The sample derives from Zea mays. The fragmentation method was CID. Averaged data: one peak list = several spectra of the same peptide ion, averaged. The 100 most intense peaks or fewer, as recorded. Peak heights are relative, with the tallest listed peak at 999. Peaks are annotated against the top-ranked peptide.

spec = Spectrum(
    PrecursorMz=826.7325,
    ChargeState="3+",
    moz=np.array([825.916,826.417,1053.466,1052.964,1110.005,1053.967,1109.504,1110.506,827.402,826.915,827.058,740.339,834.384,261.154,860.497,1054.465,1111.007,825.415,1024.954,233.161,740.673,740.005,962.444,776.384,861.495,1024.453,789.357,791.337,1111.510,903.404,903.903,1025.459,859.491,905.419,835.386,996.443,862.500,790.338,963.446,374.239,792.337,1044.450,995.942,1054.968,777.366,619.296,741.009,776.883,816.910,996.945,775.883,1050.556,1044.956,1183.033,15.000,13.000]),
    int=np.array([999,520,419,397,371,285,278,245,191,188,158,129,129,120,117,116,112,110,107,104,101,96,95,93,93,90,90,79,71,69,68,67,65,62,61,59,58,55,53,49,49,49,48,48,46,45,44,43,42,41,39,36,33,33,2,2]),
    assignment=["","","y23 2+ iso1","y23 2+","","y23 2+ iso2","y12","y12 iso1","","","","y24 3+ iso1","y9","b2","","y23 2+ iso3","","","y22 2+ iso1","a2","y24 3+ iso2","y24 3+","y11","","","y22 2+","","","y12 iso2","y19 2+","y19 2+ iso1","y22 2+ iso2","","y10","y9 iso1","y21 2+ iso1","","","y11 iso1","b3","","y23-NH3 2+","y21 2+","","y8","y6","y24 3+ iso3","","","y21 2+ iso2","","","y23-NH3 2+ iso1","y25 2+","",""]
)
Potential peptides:
- LFLGGGQGVMHGTNFGAGASSQAADK [probable, 90%]
Mods: none; Chemical formula: C106H164N32O35S; Calculated monoisotopic mass: 2477.1758 Da; Bond coverage: 12 of 25; Order not fixed by the main ion series: G6-Q7, G8-N14, A19-S20, S21-K26